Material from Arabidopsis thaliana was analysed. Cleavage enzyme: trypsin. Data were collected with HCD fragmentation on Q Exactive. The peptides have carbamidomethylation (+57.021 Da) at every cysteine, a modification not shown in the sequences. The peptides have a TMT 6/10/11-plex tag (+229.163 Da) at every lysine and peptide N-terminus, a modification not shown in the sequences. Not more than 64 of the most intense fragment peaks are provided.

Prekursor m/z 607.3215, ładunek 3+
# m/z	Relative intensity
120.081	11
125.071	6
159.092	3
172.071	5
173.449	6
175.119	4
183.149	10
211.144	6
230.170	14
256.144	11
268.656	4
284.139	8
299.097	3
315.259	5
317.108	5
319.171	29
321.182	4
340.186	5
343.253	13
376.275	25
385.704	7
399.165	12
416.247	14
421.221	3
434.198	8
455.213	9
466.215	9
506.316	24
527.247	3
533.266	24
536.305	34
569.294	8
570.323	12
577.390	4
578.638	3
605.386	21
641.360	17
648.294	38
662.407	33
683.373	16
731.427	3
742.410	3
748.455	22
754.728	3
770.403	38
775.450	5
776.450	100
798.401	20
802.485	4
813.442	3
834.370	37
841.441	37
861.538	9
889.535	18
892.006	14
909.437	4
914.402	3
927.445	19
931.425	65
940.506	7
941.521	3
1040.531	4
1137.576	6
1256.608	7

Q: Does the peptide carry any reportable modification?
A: None.

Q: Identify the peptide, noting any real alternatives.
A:
1) IYVGNLPWDVDSGR (prob. 0.99)

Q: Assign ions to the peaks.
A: 776.450 b5, 931.425 y8, 648.294 y6, 834.370 y7, 662.407 b4, 319.171 y3, 506.316 b2, 533.266 y5, 748.455 a5, 605.386 b3, 889.535 b6, 230.170 tag ion, 343.253 b1, 399.165 int(PWD), 256.144 int(PW-CO), 183.149 int(LP-CO), 466.215 y8 2+, 861.538 a6, 434.198 y4, 284.139 int(PW), 211.144 int(LP), 315.259 a1, 172.071 int(GN), 577.390 a3, 175.119 y1, 159.092 immonium W, 914.402 y8-NH3

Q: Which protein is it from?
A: RNA-binding protein CP31B, chloroplastic (CP31B, Q9FGS0), residues 209 to 222 (other genes whose proteins hold it: 2).